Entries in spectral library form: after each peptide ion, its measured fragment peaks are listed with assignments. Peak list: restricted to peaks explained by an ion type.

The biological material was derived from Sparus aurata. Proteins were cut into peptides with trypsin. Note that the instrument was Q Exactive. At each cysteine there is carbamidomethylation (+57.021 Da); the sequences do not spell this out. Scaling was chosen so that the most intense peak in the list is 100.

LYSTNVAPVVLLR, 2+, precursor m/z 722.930
  136.075, 83 (immonium Y)
  143.118, 24 (int. VA-28)
  171.112, 15 (int. VA)
  175.119, 24 (y1)
  216.097, 20 (int. TN)
  249.159, 59 (a2)
  277.154, 28 (b2)
  696.475, 82 (y6)
  767.511, 100 (y7)
  866.580, 32 (y8)
  980.622, 31 (y9)
  1081.670, 18 (y10)
  1168.702, 48 (y11)
Confidence in the match: high, 99%

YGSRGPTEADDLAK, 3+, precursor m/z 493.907
  102.055, 6 (immonium E)
  129.102, 18 (y1-18)
  130.086, 12 (y1-17)
  136.076, 100 (immonium Y)
  147.113, 21 (y1)
  200.139, 4 (y2-18)
  201.123, 6 (y2-17)
  218.150, 15 (y2)
  221.092, 4 (b2)
  302.098, 5 (int. ADD)
  331.233, 8 (y3)
  446.261, 7 (y4)
  561.287, 6 (y5)
  630.313, 3 (y12(2+))
  630.816, 4 (y12(2+) M+1)
  632.323, 9 (y6)
  649.820, 5 (y13-18(2+))
  658.824, 25 (y13(2+))
  701.333, 4 (b7-18)
  761.366, 6 (y7)
Confidence in the match: high, 99%